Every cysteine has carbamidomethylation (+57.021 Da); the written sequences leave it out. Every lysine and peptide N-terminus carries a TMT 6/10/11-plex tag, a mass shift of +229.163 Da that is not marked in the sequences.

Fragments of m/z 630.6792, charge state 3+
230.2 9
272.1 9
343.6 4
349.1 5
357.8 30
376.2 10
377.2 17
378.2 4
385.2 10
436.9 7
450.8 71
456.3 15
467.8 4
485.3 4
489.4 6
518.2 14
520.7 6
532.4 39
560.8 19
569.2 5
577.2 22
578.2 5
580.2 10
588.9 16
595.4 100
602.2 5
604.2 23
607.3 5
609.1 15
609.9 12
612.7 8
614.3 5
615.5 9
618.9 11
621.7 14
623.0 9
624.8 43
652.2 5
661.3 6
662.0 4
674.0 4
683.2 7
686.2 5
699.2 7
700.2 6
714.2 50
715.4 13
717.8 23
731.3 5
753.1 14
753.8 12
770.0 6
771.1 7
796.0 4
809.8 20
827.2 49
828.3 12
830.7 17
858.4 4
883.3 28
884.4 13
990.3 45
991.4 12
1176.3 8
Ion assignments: 595.4 is b8-H2O++; 450.8 is b5++; 714.2 is b4; 827.2 is y8; 990.3 is y9; 624.8 is precursor-H2O+++; 532.4 is b6++; 357.8 is b4++; 717.8 is b10++; 604.2 is b8++; 577.2 is b3; 809.8 is b12++; 560.8 is b7++; 588.9 is y10++; 456.3 is y4; 715.4 is b4 M+1; 828.3 is y8 M+1; 753.8 is b11++; 991.4 is y9 M+1; 385.2 is y3; 272.1 is y2; 1176.3 is y10; 683.2 is y6; 661.3 is b9++; 569.2 is y5; 652.2 is b9-H2O++; 578.2 is b3 M+1; 858.4 is b13++
Peptide call: ALYHWYGSNLALPR
Reliability: 0.99
Lower-ranked matches: none
Mods: only the fixed ones | Precursor error: +0.4 ppm | Share of listed intensity explained: 68% | Cleavages seen: 11 of 13 | Source protein: Ubiquitin carboxyl-terminal hydrolase 32 (Usp32, F8VPZ3) | Organism: Mus musculus | Measured neutral mass: 1889.016 Da

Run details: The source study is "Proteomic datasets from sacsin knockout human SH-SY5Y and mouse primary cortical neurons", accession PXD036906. Organism of origin: Mus musculus. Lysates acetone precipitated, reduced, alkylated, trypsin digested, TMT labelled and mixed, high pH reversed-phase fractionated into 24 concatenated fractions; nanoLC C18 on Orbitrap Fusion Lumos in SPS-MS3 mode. The peptides result from digestion with trypsin. These are CID spectra. The fragment scans are low resolution (about ±0.5 m/z).